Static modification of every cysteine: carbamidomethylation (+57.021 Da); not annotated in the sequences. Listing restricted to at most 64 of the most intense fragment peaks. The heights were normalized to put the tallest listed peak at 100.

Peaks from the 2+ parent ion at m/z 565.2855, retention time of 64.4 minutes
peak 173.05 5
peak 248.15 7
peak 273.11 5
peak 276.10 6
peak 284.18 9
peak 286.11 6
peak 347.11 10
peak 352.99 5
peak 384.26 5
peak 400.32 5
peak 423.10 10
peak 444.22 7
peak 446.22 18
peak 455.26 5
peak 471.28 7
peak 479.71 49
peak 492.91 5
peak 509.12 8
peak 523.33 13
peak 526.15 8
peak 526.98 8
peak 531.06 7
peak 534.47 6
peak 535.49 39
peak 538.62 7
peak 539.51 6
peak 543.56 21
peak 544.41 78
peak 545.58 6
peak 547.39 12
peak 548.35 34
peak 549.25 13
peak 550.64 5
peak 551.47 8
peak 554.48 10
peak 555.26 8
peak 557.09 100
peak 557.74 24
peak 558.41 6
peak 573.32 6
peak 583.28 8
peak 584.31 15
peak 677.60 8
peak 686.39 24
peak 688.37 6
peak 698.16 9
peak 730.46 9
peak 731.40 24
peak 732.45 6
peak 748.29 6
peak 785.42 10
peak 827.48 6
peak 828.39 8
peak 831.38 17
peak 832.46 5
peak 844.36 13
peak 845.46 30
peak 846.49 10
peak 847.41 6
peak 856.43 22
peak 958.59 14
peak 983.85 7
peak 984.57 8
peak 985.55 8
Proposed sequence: [Carbamyl]-EINFEAVHK
P(correct): 0.80
Ions assigned: b1 = 173.05 | y2 = 284.18 | b2 = 286.11 | b3 = 400.32 | y7(2+) = 423.10 | y8(2+) = 479.71 | b4 = 547.39 | y5 = 583.28 | y6 = 730.46 | y7-NH3 = 827.48 | b7-H2O = 828.39 | y7 = 844.36

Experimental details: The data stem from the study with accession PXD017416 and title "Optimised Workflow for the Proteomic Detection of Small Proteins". The sample under study is from Bacillus subtilis subsp. subtilis str. 168. Sample conditions: strain: 168 trp+; material: cells; extract: Lys-C digest; method: LTQ Orbitrap Elite, CID. Fragment ions were generated by CID. Fragments were measured at unit resolution, so match them within 0.5 m/z.